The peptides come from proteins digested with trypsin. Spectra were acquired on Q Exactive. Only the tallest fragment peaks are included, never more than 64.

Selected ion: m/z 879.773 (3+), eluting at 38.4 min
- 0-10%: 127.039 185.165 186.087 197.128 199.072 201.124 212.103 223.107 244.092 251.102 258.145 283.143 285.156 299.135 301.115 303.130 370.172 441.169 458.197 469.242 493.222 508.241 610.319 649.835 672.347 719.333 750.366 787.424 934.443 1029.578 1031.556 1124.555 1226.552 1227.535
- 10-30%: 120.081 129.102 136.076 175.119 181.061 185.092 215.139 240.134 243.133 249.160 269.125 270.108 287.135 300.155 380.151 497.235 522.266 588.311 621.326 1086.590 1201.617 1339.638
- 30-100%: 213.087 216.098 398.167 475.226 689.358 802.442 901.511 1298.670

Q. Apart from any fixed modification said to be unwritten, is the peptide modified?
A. None to report.

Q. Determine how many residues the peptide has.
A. The peptide has 24 residues.

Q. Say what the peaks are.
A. y1+ +R = 175.119, y4+ +GNE = 475.226, y5+ +I = 588.311, y6+ +T = 689.358, y7+ +I = 802.442, y8+ +V = 901.511, y9+ +Q = 1029.578, y10+ +G = 1086.590, y11+ +D = 1201.617, y12+ +P = 1298.670, y12++ = 649.835, b2+ +SQ = 216.098, b3+ +S = 303.130, b9+ = 934.443, b11+ +YE = 1226.552, b12+ +L = 1339.638, y2-NH3+ = 287.135, y4-NH3+ = 458.197, b2-NH3+ = 199.072, int. PD-CO = 185.092, int. GQ = 186.087, int. IT-H2O = 197.128, int. SL = 201.124, int. PD = 213.087, int. IT = 215.139, int. SY-CO = 223.107, int. EK-H2O = 240.134, int. LE = 243.133, int. NE = 244.092, int. SY = 251.102, int. EK = 258.145, int. PDG = 270.108, int. GQV = 285.156, int. DGQ = 301.115, int. PDGQ = 398.167, int. PDGQV = 497.235, int. EKSY = 508.241, int. PDGQVI = 610.319, imm(Y) = 136.076

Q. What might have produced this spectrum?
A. SQSSSLEKSYELPDGQVITIGNER (confidence 99%)

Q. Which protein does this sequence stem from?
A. Actin, gamma (AA0117_g4578, A0A177DIB4, Alternaria alternata), residues 231 to 254 (not unique: other genes encoding it, 8).

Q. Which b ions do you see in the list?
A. b2, b3, b9, b11 and b12.

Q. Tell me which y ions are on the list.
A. y1, y4, y5, y6, y7, y8, y9, y10, y11 and y12.

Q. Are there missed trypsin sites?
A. Cleavage did not occur after K8; the total is 1.